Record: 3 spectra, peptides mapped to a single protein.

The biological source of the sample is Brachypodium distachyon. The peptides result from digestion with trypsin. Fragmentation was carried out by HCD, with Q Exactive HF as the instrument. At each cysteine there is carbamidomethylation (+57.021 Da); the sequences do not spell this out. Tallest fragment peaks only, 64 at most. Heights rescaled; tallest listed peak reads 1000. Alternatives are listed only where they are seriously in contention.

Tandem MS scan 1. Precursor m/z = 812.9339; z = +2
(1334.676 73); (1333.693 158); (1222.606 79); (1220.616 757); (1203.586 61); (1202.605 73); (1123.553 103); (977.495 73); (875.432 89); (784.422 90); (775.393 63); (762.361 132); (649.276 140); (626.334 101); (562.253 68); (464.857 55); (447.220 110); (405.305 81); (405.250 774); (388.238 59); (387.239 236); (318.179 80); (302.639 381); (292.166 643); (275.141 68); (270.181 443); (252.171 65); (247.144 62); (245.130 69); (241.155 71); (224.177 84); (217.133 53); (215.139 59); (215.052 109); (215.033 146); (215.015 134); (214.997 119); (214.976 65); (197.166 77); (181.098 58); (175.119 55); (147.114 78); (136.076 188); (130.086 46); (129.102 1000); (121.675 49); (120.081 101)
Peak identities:
ion	m/z
y1	147.114
y3	318.179
y4	447.220
y5	562.253
y6	649.276
y7	762.361
y8	875.432
y10	1123.553
y11	1220.616
y12	1333.693
b2	292.166
b3	405.250
y1-H2O	129.102
y1-NH3	130.086
y11-H2O	1202.605
y11-NH3	1203.586
b2-NH3	275.141
b3-H2O	387.239
internal TL	215.139
internal PF-CO	217.133
internal PF	245.130
imm(F)	120.081
imm(Y)	136.076
Top candidate: YKLPFTLLSDEGNK (confidence 99%)

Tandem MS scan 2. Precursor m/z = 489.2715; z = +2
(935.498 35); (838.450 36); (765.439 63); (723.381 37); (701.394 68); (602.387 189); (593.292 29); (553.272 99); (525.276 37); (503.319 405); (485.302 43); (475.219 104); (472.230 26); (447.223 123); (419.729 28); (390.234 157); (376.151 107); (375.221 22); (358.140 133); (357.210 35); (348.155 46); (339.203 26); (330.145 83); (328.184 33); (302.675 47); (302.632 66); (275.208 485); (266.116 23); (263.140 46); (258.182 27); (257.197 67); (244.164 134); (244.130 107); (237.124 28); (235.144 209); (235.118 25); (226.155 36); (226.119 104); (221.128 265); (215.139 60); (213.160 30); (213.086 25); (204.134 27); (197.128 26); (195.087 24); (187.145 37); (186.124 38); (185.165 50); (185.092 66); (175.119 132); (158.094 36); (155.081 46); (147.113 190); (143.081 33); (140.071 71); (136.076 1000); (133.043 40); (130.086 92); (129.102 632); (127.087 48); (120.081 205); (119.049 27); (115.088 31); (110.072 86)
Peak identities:
ion	m/z
y1	147.113
y2	275.208
y3	390.234
y4	503.319
y5	602.387
b2	213.086
b3	376.151
b4	475.219
y1-H2O	129.102
y1-NH3	130.086
y2-H2O	257.197
y2-NH3	258.182
b3-H2O	358.140
a2	185.092
a3	348.155
a4	447.223
internal VL-CO	185.165
internal VL	213.160
internal YV-CO	235.144
internal DK	244.130
internal YV	263.140
internal VLD	328.184
internal LDK	357.210
imm(Y)	136.076
Top candidate: (pyro)-QTYVLDKK (confidence 99%)

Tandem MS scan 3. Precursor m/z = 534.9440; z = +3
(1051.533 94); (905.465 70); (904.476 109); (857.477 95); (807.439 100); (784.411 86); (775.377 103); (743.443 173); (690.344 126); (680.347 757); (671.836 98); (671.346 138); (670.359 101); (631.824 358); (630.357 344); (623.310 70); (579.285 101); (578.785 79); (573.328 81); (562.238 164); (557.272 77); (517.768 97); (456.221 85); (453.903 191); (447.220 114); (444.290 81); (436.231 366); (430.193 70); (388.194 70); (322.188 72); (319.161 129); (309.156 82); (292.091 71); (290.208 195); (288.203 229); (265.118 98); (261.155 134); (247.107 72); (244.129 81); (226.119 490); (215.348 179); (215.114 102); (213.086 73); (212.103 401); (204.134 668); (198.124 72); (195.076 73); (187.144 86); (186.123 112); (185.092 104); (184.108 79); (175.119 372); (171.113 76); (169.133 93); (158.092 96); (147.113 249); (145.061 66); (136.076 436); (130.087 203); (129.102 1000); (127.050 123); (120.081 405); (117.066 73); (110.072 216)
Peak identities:
ion	m/z
y1	147.113
y2	204.134
y3	319.161
y4	447.220
y6	690.344
y8	904.476
y9	1051.533
y11^2	631.824
y12^2	680.347
y12^3	453.903
b2	145.061
b3	244.129
y1-H2O	129.102
y1-NH3	130.087
y2-H2O	186.123
y4-NH3	430.193
y11-NH3^2	623.310
y12-H2O^2	671.346
y12-NH3^2	671.836
b2-H2O	127.050
b3-H2O	226.119
a2	117.066
internal PPN	309.156
internal PPNF	456.221
internal PPNFT	557.272
internal PPNFTL	670.359
imm(F)	120.081
Top candidate: GSVPPNFTLKDQDGK (confidence 99%)
Further peaks fit a co-eluting peptide: NPNLGEVVAR, charge 2, m/z 534.80; its peaks: y1 175.119, b2 212.103, y4 444.290, y6 630.357, y7 743.443, y8 857.477

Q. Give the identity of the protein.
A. thioredoxin-dependent peroxiredoxin (LOC100838766, A0A0Q3H912).

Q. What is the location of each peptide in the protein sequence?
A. GSVPPNFTLKDQDGK (74-88), YKLPFTLLSDEGNK (334-347), QTYVLDKK (366-373).

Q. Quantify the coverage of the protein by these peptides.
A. Residue count: 37 covered of 400 total (9%).